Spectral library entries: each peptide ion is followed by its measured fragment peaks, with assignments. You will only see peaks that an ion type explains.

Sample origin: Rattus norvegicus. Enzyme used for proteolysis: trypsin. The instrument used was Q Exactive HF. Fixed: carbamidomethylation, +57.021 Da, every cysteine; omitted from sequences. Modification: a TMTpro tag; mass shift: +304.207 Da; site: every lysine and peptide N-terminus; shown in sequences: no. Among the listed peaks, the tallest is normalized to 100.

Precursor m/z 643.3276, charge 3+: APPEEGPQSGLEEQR
155.081(6) "int GP",
175.119(9) "y1",
226.119(12) "int PQ",
283.140(6) "int GPQ",
303.178(14) "y2",
305.214(8) "whole tag",
324.156(7) "int PPE",
348.257(12) "a1",
376.252(100) "b1",
432.220(9) "y3",
453.198(11) "int PPEE",
473.304(12) "b2",
510.220(12) "int PPEEG",
561.263(14) "y4",
671.405(4) "a4",
699.400(31) "b4",
731.368(15) "y6",
818.400(22) "y7",
828.442(6) "b5",
885.462(8) "b6",
929.435(6) "y8-NH3",
946.458(4) "y8"
Certainty: 99%

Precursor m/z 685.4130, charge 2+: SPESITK
305.214(6) "whole tag",
364.251(5) "a1",
392.246(21) "b1",
451.320(8) "y1",
552.368(13) "y2",
590.346(2) "a3",
618.342(5) "b3",
665.452(4) "y3",
676.408(2) "prec-H2O²⁺",
705.373(7) "b4",
752.484(8) "y4",
790.464(3) "a5",
800.449(2) "b5-H2O",
818.454(10) "b5",
881.526(1) "y5",
919.505(5) "b6",
960.568(2) "y6-H2O",
978.579(27) "y6",
1369.814(100) "prec"
Certainty: 99%

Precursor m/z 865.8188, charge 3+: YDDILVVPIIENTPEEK
183.149(14) "int PI-CO",
199.107(3) "int TP",
211.144(17) "int PI",
216.098(3) "int NT",
227.102(3) "int PE",
243.134(3) "int IE",
305.214(3) "whole tag",
324.228(8) "int PII",
357.176(2) "int IEN",
451.319(14) "y1",
453.270(8) "int PIIE",
468.277(3) "b1",
567.314(4) "int PIIEN",
580.362(14) "y2",
583.304(5) "b2",
668.361(4) "int PIIENT",
698.331(34) "b3",
709.404(10) "y3",
783.420(3) "a4",
788.446(4) "y4-H2O",
806.457(98) "y4",
811.415(74) "b4",
889.494(4) "y5-H2O",
907.504(12) "y5",
924.498(100) "b5",
995.573(4) "a6",
1004.526(6) "y6-NH3",
1023.567(88) "b6",
1094.642(3) "a7",
1122.635(57) "b7",
1132.572(6) "y7-H2O",
1150.590(9) "y7",
1245.653(6) "y8-H2O",
1263.674(4) "y8",
1332.774(2) "b9",
1455.792(7) "y10-H2O",
1473.810(11) "y10"
Certainty: 99%